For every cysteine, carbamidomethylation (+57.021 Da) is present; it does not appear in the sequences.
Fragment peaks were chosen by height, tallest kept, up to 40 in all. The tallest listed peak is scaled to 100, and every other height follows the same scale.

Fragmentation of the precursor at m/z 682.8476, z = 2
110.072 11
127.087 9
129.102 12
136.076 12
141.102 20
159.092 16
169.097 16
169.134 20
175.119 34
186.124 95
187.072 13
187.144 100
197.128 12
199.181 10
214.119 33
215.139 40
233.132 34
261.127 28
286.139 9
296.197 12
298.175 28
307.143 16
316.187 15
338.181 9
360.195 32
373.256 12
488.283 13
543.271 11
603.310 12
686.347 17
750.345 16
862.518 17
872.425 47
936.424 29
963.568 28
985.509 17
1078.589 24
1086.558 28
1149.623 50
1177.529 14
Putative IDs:
1) TLTLWM[Oxidation]DDVVR (99%)
Formula: C60H97N15O19S; Calculated mass: 1363.6806 Da; Cleavages seen: 8 of 10; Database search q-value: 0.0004; Residues the ladder does not order: T1-L2
Assigned peaks: 175.119 -> y1 +R | 373.256 -> y3 +VV | 488.283 -> y4 +D | 603.310 -> y5 +D | 750.345 -> y6 +M[Oxidation] | 936.424 -> y7 +W | 215.139 -> b2 +TL | 316.187 -> b3 +T | 686.347 -> y6-CH4SO | 872.425 -> y7-CH4SO | 985.509 -> y8-CH4SO | 1086.558 -> y9-CH4SO | 197.128 -> b2-H2O | 298.175 -> b3-H2O | 187.144 -> a2 | 159.092 -> imm W

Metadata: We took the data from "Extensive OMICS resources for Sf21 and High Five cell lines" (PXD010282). Species listed for the study: Spodoptera frugiperda and Trichoplusia ni. The sample: strain: Sf21; material: cells; extract: tryptic peptides, high pH reversed-phase prefractionated; method: MaxQuant Andromeda peak list, HCD FTMS. The proteins were cleaved with trypsin. Where isotope peaks gave a fragment's charge, it was converted to its singly charged m/z.